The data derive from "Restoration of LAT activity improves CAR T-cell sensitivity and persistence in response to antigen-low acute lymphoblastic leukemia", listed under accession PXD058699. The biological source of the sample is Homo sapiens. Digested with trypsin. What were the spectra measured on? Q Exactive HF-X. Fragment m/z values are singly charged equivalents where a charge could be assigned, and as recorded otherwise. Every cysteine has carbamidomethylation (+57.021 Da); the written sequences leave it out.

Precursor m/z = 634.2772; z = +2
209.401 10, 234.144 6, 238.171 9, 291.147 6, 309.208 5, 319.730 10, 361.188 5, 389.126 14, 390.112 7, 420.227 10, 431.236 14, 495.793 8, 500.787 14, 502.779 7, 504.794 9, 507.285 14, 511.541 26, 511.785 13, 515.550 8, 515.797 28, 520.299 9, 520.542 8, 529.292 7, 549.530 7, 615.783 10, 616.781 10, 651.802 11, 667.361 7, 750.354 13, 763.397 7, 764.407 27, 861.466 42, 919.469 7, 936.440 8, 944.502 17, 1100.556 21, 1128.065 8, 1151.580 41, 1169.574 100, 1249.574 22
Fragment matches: 234.144 (y2); 420.227 (y3); 1100.556 (y9); 750.354 (b7-H3PO4); 936.440 (b8-H3PO4)
Top candidate: S(+79.97)PQRPSDWSK (fairly high)
Molecular formula: C51H79N16O20P | Theoretical neutral mass: 1266.5394 Da | Precursor error: +0.3 ppm | Bond coverage: 3 of 9 | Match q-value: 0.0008 | Source protein: Telomere-associated protein RIF1 (RIF1, Q5UIP0) | Location: 782-791